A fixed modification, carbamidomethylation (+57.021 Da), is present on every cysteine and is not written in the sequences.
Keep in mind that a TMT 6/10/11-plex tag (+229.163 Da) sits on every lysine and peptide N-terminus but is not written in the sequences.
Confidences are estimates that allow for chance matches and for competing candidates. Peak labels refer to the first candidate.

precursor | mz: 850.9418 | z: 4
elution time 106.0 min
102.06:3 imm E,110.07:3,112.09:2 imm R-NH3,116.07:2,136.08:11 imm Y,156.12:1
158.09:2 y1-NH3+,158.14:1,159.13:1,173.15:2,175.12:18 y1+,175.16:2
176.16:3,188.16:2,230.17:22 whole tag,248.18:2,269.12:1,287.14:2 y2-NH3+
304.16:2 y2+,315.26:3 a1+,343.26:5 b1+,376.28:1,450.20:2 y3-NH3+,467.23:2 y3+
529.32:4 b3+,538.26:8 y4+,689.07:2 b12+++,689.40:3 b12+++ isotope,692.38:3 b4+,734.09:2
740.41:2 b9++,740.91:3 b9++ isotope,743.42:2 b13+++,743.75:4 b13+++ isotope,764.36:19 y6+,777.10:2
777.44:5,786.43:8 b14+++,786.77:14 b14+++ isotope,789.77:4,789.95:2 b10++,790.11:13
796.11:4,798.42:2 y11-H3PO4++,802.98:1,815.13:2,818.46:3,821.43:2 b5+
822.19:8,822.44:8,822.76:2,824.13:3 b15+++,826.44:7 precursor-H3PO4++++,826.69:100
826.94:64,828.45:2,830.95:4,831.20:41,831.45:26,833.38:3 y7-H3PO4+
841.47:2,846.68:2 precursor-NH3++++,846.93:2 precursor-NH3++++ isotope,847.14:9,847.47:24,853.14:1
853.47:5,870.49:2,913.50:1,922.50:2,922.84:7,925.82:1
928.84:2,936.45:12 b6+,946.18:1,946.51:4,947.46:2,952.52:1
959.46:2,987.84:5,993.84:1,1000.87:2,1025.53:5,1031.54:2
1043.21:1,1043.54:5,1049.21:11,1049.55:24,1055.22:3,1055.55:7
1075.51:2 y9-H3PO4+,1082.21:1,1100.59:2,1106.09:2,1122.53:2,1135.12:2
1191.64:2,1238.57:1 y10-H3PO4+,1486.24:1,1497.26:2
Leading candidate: LGEYEDVSKVEKYEIS[+79.9663]PEAYER
Match confidence: 99%
Next best: none
Monoisotopic mass: 3399.7096 Da; Precursor mass error: +8.4 ppm; Protein: Tubulin-folding cofactor B (Tbcb, Q9D1E6); Position in protein: 95-116; Protein's organism: Mus musculus

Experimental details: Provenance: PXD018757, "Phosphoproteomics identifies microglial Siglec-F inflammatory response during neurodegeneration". The sample was taken from Mus musculus. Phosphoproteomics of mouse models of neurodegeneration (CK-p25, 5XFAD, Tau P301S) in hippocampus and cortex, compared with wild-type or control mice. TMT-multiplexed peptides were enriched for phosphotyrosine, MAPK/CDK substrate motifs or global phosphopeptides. Cleaved with trypsin. Fragmentation was done with HCD.